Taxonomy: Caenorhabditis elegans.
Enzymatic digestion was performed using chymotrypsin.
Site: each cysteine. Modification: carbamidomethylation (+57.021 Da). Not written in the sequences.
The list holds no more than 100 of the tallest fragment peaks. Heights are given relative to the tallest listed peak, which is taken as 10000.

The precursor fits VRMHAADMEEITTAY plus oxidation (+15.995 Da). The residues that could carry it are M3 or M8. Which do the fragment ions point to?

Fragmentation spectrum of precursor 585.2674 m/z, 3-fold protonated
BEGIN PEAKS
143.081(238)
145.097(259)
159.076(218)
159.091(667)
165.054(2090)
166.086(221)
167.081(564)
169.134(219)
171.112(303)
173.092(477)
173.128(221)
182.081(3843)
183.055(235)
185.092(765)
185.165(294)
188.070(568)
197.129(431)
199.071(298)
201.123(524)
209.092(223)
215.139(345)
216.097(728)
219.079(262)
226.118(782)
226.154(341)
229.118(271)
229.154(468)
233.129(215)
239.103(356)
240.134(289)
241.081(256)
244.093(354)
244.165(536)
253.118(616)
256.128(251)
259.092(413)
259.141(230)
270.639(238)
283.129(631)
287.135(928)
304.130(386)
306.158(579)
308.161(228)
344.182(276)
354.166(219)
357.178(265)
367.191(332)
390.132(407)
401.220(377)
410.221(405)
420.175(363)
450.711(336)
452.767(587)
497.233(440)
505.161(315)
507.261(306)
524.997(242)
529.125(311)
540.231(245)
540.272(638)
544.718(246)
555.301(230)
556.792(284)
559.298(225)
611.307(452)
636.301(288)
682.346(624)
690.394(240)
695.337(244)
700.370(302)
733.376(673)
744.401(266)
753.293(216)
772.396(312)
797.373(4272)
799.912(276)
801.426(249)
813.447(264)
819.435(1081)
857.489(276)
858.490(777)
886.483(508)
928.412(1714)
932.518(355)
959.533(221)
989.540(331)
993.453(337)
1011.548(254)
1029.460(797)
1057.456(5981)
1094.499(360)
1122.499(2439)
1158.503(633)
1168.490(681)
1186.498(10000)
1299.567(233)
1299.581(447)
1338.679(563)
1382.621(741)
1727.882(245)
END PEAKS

The fragment evidence, b4 at 540.272, b6 at 682.346 and b7 at 797.373, agrees with M3 but not with M8. Assigned site M3: VRM(+15.99)HAADMEEITTAY.

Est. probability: 0.99
Peak labels:
182.081 → y1
253.118 → y2
354.166 → y3
540.272 → b4
270.639 → b4++
611.307 → b5
306.158 → b5++
682.346 → b6
797.373 → b7
928.412 → b8
1057.456 → b9
1186.498 → b10
1299.581 → b11
733.376 → b7-CH4SO
993.453 → b9-CH4SO
1122.499 → b10-CH4SO
1168.490 → b10-H2O
1382.621 → b12-H2O
1029.460 → a9
1158.503 → a10
143.081 → int(AA)
145.097 → int(TA-CO)
173.092 → int(TA)
197.129 → int(IT-H2O)
215.139 → int(IT)
241.081 → int(EE-H2O)
259.092 → int(EE)
344.182 → int(EIT)
390.132 → int(MEE)
505.161 → int(DMEE)